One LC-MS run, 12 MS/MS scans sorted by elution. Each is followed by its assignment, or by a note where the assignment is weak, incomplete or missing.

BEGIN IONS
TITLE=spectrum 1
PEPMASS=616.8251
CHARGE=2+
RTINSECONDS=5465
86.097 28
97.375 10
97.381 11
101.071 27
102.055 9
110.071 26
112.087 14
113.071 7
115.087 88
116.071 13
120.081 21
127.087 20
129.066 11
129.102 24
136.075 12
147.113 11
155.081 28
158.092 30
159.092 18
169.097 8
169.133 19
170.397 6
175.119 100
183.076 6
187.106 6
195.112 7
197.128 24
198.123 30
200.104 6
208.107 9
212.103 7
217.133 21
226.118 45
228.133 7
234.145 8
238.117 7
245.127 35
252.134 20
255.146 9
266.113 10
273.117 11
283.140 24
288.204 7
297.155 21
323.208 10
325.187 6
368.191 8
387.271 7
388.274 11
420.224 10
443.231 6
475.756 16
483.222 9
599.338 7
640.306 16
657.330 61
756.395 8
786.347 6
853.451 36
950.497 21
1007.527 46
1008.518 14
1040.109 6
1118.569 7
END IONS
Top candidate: PQGPPVPAQADR, 99%
Peak annotations: 101.071 (Q immonium), 112.087 (R-NH3 immonium), 127.087 (GP-CO internal), 155.081 (GP internal), 158.092 (y1-NH3), 169.097 (PA internal), 169.133 (PV-CO internal), 175.119 (y1), 195.112 (PP internal), 197.128 (PV internal), 198.123 (a2), 200.104 (AQ internal), 208.107 (b2-H2O), 226.118 (b2), 252.134 (GPP internal), 255.146 (a3), 266.113 (b3-NH3), 273.117 (y2-NH3), 283.140 (b3), 297.155 (PAQ internal), 368.191 (PAQA internal), 475.756 (y9²⁺), 483.222 (PAQAD internal), 640.306 (y6-NH3), 657.330 (y6), 756.395 (y7), 853.451 (y8), 950.497 (y9), 1007.527 (y10)

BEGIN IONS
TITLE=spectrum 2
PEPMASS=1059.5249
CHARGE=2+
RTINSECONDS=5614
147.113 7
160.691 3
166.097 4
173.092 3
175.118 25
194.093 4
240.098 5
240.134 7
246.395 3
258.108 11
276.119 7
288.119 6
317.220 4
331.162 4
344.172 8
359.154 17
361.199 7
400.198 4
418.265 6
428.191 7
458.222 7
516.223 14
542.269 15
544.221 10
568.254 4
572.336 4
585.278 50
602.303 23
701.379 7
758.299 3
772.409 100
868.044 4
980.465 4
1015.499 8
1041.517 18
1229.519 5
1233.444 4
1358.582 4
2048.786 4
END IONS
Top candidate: TSSMHPAAMSVEEQTITAVK, 90%
Peak annotations: 147.113 (y1), 258.108 (b3-H2O), 276.119 (b3), 317.220 (y3), 418.265 (y4), 516.223 (a5), 544.221 (b5), 1229.519 (b12), 1358.582 (b13)

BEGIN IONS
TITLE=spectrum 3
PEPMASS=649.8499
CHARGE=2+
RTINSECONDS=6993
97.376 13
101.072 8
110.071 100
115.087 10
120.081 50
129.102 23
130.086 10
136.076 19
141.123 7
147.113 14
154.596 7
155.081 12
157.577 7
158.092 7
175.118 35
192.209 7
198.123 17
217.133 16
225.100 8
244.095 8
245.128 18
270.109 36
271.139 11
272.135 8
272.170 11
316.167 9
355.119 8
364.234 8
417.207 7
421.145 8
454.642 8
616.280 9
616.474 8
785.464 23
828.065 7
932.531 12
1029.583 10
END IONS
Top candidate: PGDPFAQALINR, 90%
Peak annotations: 101.072 (Q immonium), 120.081 (F immonium), 155.081 (b2), 158.092 (y1-NH3), 175.118 (y1), 270.109 (b3), 271.139 (AQA internal), 272.135 (y2-NH3), 316.167 (PFA internal), 785.464 (y7), 932.531 (y8), 1029.583 (y9)

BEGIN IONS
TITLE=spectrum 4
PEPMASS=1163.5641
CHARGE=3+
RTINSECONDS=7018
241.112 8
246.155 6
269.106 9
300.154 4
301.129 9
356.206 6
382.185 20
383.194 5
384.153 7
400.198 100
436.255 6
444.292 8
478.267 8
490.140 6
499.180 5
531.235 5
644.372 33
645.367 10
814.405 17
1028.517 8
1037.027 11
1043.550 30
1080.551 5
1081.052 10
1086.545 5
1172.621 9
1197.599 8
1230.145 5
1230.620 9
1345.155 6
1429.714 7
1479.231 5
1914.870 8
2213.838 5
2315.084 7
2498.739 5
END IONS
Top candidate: VYHMPGDNDDALSPPIQPERPDGNLDAEVVAR picked at isotope +1, 75%; or VYHMPGDN(+0.98)DDALSPPIQPERPDGNLDAEVVAR, 15%
Peak annotations under the best match: 241.112 (HM-CO internal), 246.155 (y2), 269.106 (HM internal), 300.154 (DAL internal), 301.129 (YH internal), 382.185 (b3-H2O), 384.153 (PGDN internal), 400.198 (b3), 436.255 (PPIQ internal), 444.292 (y4), 499.180 (PGDND internal), 531.235 (b4), 644.372 (y6), 1028.517 (y19-NH3²⁺), 1037.027 (y19²⁺), 1043.550 (y10), 1080.551 (y20²⁺), 1081.052 (y20²⁺ 13C), 1172.621 (y22²⁺), 1230.145 (y23²⁺), 1479.231 (y28²⁺)

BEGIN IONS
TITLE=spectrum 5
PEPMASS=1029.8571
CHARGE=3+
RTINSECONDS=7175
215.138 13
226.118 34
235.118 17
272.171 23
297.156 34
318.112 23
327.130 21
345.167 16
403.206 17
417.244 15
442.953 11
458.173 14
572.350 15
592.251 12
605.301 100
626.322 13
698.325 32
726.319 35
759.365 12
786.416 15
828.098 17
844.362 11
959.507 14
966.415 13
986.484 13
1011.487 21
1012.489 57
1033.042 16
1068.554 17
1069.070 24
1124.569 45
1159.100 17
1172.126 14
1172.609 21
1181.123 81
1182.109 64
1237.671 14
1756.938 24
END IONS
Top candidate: GEMLSAHPQAFTTALGPPRPPPLDSQTNR picked at isotope +1, 90%
Peak annotations: 297.156 (PQA internal), 318.112 (b3), 605.301 (y5), 698.325 (a7), 726.319 (b7), 959.507 (y18²⁺), 1033.042 (y19²⁺), 1068.554 (y20²⁺), 1124.569 (y10), 1172.126 (y22-H2O²⁺), 1172.609 (y22-NH3²⁺), 1181.123 (y22²⁺)

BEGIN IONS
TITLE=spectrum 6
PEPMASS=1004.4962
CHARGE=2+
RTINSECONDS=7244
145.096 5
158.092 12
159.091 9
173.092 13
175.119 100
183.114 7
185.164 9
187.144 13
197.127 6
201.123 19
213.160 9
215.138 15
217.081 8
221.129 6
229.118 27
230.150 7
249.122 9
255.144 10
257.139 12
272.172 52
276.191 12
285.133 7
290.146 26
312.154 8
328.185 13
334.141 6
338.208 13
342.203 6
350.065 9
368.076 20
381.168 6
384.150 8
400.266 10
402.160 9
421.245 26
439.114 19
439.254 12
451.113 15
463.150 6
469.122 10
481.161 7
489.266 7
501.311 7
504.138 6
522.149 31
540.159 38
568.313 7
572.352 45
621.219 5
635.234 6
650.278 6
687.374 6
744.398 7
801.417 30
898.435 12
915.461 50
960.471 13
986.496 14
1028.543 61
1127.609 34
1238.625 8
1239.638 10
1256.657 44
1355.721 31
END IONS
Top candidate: ATC(+47.98)DTIVEVLNGGDATKPR, 85%
Peak annotations: 145.096 (a2), 158.092 (y1-NH3), 173.092 (b2), 175.119 (y1), 185.164 (IV-CO internal), 187.144 (TI-CO internal), 197.127 (TI-H2O internal), 201.123 (VE-CO internal), 213.160 (IV internal), 215.138 (TI internal), 217.081 (DT internal), 229.118 (VE internal), 230.150 (TK internal), 255.144 (y2-NH3), 272.172 (y2), 328.185 (VEV internal), 342.203 (IVE internal), 350.065 (TC(+47.98)D-H2O internal), 368.076 (TC(+47.98)D internal), 400.266 (y3), 439.114 (b4), 469.122 (TC(+47.98)DT internal), 481.161 (C(+47.98)DTI internal), 501.311 (y4), 522.149 (b5-H2O), 540.159 (b5), 572.352 (y5), 635.234 (b6-H2O), 687.374 (y6), 744.398 (y7), 801.417 (y8), 898.435 (y9-NH3), 915.461 (y9), 1028.543 (y10), 1127.609 (y11), 1239.638 (y12-NH3), 1256.657 (y12), 1355.721 (y13)

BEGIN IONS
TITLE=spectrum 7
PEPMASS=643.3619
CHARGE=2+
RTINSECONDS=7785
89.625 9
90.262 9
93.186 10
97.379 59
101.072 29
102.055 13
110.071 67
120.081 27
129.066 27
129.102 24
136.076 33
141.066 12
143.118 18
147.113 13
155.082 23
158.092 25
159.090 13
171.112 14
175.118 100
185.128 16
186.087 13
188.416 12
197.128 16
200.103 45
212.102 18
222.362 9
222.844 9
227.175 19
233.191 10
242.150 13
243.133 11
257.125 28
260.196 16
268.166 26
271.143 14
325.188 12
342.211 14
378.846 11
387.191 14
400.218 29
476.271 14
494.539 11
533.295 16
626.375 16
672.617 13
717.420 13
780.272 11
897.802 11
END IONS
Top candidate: GAAGIAQALGTDLK, 99%
Peak annotations: 101.072 (a2), 129.066 (b2), 129.102 (y1-H2O), 147.113 (y1), 200.103 (b3), 242.150 (AGI internal), 257.125 (b4), 260.196 (y2), 476.271 (y4), 533.295 (y5), 717.420 (y7)

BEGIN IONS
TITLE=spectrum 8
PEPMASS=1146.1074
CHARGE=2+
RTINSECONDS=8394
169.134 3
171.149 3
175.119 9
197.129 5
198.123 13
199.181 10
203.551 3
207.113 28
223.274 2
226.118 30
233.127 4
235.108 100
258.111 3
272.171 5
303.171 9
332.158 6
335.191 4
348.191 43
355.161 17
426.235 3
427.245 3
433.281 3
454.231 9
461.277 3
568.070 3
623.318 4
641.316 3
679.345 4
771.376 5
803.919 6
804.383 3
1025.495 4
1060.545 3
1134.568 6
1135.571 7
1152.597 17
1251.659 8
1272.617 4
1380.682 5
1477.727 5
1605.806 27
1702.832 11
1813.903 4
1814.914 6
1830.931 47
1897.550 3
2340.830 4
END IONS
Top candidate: YALIPQPQEVPQRPAMHTSK, 90%
Peak annotations: 169.134 (VP-CO internal), 197.129 (VP internal), 198.123 (PQ-CO internal), 207.113 (a2), 226.118 (PQ internal), 235.108 (b2), 335.191 (y3), 348.191 (b3), 355.161 (PQE internal), 433.281 (a4), 454.231 (PQEV internal), 461.277 (b4), 771.376 (y7), 1134.568 (y10-H2O), 1135.571 (y10-NH3), 1152.597 (y10), 1251.659 (y11), 1380.682 (y12), 1605.806 (y14), 1813.903 (y16-NH3), 1814.914 (y16-NH3 13C), 1830.931 (y16)

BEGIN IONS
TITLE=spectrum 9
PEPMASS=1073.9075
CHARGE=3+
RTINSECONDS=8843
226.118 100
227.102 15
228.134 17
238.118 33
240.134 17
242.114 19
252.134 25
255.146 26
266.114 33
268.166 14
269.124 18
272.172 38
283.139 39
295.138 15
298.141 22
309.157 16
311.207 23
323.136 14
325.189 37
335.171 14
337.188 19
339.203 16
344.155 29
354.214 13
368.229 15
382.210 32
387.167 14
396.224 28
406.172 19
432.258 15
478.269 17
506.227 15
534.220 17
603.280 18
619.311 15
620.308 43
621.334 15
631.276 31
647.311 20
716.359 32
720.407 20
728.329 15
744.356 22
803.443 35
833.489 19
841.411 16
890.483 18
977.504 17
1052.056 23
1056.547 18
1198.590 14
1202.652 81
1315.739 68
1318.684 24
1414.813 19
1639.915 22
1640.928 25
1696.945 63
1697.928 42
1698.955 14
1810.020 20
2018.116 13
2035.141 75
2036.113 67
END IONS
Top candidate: GTQGPPPGSYELPGALGPQVIKPSSPSFSLPR picked at isotope +1, 90%
Peak annotations: 226.118 (PGA internal), 228.134 (y4-NH3²⁺), 242.114 (PGS internal), 252.134 (GPP internal), 255.146 (y2-NH3), 268.166 (LPG internal), 269.124 (b3-H2O), 272.172 (y2), 283.139 (QGP internal), 325.189 (PQV internal), 339.203 (LPGA internal), 344.155 (b4), 368.229 (y3-NH3), 382.210 (GPQV internal), 396.224 (LGPQ internal), 534.220 (PGSYE internal), 603.280 (PSSPSF internal), 631.276 (PPGSYE internal), 803.443 (y7), 890.483 (y8), 977.504 (y9), 1056.547 (y10-H2O), 1202.652 (y11), 1315.739 (y12), 1414.813 (y13), 1639.915 (y15), 1640.928 (y15 13C), 1696.945 (y16), 1810.020 (y17), 2018.116 (y20-NH3), 2035.141 (y20)

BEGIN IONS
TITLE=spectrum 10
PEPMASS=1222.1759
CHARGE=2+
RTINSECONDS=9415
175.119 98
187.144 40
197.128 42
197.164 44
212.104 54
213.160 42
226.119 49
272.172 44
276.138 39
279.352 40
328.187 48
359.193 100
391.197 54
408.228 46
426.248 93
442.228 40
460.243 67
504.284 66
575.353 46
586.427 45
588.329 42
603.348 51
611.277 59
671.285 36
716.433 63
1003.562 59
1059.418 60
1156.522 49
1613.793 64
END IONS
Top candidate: KFDIVLIPQEQQPVFSITPDK picked at isotope +1, 90%
Peak annotations: 328.187 (DIV internal), 359.193 (y3), 391.197 (b3), 442.228 (y4-H2O), 460.243 (y4), 504.284 (b4), 575.353 (a5), 603.348 (b5), 611.277 (PQEQQ internal), 716.433 (b6), 1003.562 (y9), 1613.793 (y14)

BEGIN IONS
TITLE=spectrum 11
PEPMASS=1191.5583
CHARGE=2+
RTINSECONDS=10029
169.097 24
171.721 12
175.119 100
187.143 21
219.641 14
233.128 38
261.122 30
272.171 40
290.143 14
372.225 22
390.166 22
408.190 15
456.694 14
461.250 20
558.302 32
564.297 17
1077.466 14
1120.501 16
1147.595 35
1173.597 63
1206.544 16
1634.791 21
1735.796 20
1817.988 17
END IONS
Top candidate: APYEWTLESVEQMGLGATEN(+0.98)R, 80%
Peak annotations: 169.097 (b2), 175.119 (y1), 290.143 (y2), 390.166 (PYE internal), 1206.544 (y11), 1634.791 (y15), 1735.796 (y16)

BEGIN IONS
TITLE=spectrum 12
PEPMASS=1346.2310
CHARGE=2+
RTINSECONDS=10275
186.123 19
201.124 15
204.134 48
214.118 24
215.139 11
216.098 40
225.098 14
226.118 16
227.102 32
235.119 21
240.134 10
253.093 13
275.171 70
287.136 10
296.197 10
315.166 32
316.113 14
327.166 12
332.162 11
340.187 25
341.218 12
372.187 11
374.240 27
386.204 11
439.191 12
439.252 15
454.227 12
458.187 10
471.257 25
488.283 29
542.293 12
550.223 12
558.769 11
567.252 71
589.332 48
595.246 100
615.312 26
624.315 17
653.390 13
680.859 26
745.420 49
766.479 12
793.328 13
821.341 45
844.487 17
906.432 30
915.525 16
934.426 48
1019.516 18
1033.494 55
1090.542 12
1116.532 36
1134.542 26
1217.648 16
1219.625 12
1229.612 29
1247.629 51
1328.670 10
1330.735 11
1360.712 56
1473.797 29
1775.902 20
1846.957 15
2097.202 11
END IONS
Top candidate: AAAEDHPEIVTLLLSSGAAVGVTNVAGK picked at isotope +1, 99%
Peak annotations: 186.123 (a3), 201.124 (VT internal), 204.134 (y2), 214.118 (b3), 215.139 (TL internal), 216.098 (TN internal), 225.098 (DH-CO internal), 227.102 (PE internal), 235.119 (HP internal), 253.093 (DH internal), 275.171 (y3), 287.136 (SGAA internal), 315.166 (VTN internal), 316.113 (AED internal), 340.187 (PEI internal), 372.187 (GVTN internal), 374.240 (y4), 386.204 (TNVA internal), 439.252 (PEIV internal), 458.187 (b5), 471.257 (y5-NH3), 488.283 (y5), 567.252 (a6), 589.332 (y6), 595.246 (b6), 653.390 (PEIVTL internal), 745.420 (y8), 821.341 (b8), 844.487 (y9), 906.432 (a9), 915.525 (y10), 934.426 (b9), 1033.494 (b10), 1116.532 (b11-H2O), 1134.542 (b11), 1217.648 (y14), 1219.625 (a12), 1229.612 (b12-H2O), 1247.629 (b12), 1330.735 (y15), 1360.712 (b13), 1473.797 (b14), 1775.902 (b18), 1846.957 (b19)

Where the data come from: The sample derives from Chlamydomonas reinhardtii. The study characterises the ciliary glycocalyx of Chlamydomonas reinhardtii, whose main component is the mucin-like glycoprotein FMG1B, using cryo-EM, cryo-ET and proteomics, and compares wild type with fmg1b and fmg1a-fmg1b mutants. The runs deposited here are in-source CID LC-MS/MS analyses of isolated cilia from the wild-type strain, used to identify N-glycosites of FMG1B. Experimental condition: strain: M32; genotype: wild type; material: isolated cilia. Protein cleavage by trypsin. Note that the data were acquired on Q Exactive HF with HCD fragmentation.